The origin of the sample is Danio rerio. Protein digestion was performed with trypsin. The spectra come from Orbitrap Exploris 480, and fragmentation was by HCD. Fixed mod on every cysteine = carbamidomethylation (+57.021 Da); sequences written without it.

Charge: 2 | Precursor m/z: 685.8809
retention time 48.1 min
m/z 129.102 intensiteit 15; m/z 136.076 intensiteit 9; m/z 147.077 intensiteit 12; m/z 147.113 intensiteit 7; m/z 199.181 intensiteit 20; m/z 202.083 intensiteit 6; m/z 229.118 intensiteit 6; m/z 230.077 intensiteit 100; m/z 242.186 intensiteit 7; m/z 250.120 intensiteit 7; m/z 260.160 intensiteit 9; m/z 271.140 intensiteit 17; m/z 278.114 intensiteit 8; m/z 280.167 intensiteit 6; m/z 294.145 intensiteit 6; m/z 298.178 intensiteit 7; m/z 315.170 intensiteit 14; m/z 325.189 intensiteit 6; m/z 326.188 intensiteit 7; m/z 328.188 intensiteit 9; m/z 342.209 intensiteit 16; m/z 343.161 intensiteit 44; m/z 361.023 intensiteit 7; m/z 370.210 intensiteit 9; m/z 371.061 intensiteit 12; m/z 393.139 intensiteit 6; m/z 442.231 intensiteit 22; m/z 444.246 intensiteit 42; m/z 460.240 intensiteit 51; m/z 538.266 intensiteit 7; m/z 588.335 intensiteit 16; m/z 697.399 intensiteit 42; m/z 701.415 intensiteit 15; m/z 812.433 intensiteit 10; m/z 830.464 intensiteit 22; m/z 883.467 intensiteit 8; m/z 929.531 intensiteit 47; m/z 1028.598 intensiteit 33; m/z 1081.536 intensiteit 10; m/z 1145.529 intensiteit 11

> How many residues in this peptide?
Length: 12 residues.

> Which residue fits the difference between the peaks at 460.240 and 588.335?
Here the gap is 128.095, a match for lysine (K) with its residue mass of 128.095.

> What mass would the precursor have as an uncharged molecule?
Neutral mass: 1369.747 Da; formula: (m/z − 1.00728) × 2.

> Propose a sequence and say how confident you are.
- DNIVVEIKPSEK (prob. 0.99)

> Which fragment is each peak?
| m/z | ion |
|---|---|
| 230.077 | b2 |
| 460.240 | y4 |
| 929.531 | y8 |
| 343.161 | b3 |
| 1028.598 | y9 |
| 830.464 | y7 |
| 442.231 | b4 |
| 342.209 | y6-H2O++ |
| 588.335 | y5 |
| 701.415 | y6 |
| 129.102 | y1-H2O |
| 315.170 | a3 |
| 328.188 | internal VVE |
| 147.113 | y1 |
| 242.186 | internal IK |
| 229.118 | internal VE |
| 202.083 | a2 |

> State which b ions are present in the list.
b2, b3 and b4.

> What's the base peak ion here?
It is b2 at m/z 230.077: the first 2 residues (DN), charge 1+.

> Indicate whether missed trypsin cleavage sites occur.
No missed sites.

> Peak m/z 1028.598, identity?
m/z 1028.598 is due to y9, that is, the last 9 residues (VVEIKPSEK), charge 1+.